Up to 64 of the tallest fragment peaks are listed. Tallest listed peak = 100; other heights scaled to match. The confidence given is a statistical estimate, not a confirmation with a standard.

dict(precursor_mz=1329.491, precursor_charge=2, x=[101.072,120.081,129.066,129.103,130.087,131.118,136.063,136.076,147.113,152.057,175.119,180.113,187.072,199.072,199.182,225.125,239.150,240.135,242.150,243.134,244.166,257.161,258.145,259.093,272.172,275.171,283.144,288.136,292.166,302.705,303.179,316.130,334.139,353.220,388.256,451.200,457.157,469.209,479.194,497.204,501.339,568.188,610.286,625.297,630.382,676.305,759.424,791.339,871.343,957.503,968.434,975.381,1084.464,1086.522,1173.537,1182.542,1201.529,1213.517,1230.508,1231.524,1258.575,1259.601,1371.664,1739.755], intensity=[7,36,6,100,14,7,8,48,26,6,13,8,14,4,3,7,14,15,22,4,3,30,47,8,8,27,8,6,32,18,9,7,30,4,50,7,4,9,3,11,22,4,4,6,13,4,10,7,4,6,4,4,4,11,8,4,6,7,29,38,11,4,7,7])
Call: EGFYKS[+79.9663]DS[+79.9663]DLGDES[+79.9663]EEEILQK
Est. probability: 99%
Backbone bonds with an ion: 10 of 20
Order taken from the database: E1-G2, S6-E15
Peak assignments:
ion	m/z
Q immonium	101.072
F immonium	120.081
y1-H2O	129.103
y1-NH3	130.087
Y immonium	136.076
y1	147.113
b2	187.072
EI-H2O internal	225.125
LQ internal	242.150
EI internal	243.134
y2-H2O	257.161
y2-NH3	258.145
EE internal	259.093
y2	275.171
YK internal	292.166
b3-H2O	316.130
b3	334.139
y3	388.256
a4	469.209
b4-H2O	479.194
b4	497.204
y4	501.339
b5	625.297
y5	630.382
y6	759.424
y9-H3PO4	1086.522
y11-H3PO4	1258.575
y12-H3PO4	1371.664

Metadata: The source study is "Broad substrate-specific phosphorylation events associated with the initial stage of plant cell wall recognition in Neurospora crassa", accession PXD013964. The specimen is from Neurospora crassa. The sample: strain: FGSC 2489; genotype: wild type; medium: Vogel's salts, pre-grown on 2% sucrose; treatment: cellobiose; dose: 0.5%; time: 2 minute; extract: IMAC phosphopeptide enrichment. Data were collected on Q Exactive.